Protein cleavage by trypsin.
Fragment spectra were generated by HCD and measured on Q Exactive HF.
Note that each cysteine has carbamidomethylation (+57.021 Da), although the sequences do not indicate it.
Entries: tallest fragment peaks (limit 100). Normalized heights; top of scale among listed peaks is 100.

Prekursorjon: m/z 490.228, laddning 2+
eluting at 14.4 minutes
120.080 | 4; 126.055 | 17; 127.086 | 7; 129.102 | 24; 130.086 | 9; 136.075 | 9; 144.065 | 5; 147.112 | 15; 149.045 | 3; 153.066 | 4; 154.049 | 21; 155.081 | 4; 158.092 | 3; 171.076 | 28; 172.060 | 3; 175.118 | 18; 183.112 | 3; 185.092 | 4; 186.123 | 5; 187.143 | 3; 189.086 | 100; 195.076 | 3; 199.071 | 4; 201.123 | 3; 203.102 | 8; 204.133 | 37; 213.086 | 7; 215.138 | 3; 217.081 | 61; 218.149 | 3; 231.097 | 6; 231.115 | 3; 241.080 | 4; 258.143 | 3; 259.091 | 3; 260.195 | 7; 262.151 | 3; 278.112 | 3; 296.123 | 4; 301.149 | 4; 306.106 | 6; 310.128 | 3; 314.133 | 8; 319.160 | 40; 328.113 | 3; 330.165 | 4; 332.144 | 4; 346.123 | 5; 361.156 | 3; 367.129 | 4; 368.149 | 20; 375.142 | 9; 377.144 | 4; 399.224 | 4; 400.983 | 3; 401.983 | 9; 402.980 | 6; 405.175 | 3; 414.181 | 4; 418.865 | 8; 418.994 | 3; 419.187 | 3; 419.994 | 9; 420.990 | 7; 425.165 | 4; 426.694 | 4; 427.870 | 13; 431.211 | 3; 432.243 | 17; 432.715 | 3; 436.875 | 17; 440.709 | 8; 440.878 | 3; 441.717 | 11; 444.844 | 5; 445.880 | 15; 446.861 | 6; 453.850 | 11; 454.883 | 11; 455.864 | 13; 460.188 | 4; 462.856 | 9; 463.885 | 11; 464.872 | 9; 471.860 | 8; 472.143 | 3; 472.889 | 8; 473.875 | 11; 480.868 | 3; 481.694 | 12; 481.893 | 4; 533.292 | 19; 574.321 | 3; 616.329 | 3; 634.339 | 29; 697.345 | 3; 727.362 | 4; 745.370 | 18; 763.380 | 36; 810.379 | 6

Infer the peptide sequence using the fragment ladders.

Taking the precursor at m/z 490.228 with its charge of 2+, we get a neutral mass of 978.441 Da.

The y-ion series, read from the C-terminus, with a start of 19.018 (water plus a proton):
y1 147.112: +128.094 = K
y2 204.133: +57.021 = G
y3 319.160: +115.027 = D
y4 432.243: +113.083 = L/I
y5 533.292: +101.049 = T
y6 634.339: +101.047 = T
y7 763.380: +129.041 = E
From the final y ion to the full peptide (MH+): 216.07 = a gap, perhaps D + T, or E + S

b series | from N-terminus | start H+ (1.007):
b2 217.081: +216.074 = a gap, perhaps D + T, or E + S
b3 346.123: +129.042 = E

Reading, N- to C-terminus: [gap 216.074]ETTLDGK (unresolved stretches are given as masses). Read L as L or I.

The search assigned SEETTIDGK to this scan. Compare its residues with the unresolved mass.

The gap of 216.074 is SE, calculated 216.075.
Total: 978.451 Da calculated, 978.441 Da from the precursor.

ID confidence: secure
Peak assignments:
mz,ion
189.09,a2
217.08,b2
319.16,y3
204.13,y2
763.38,y7
634.34,y6
129.10,y1-H2O
533.29,y5
745.37,y7-H2O
432.24,y4
147.11,y1
130.09,y1-NH3
314.13,internal ETT-H2O
203.10,internal TT
213.09,internal ET-H2O
231.10,internal ET
346.12,b3
186.12,y2-H2O
185.09,internal TT-H2O
330.17,internal TID
199.07,b2-H2O
241.08,internal EE-H2O
332.14,internal ETT
301.15,y3-H2O
187.14,internal TI-CO
215.14,internal TI
328.11,b3-H2O
431.21,internal TTID
258.14,y5-H2O^2
259.09,internal EE
616.33,y6-H2O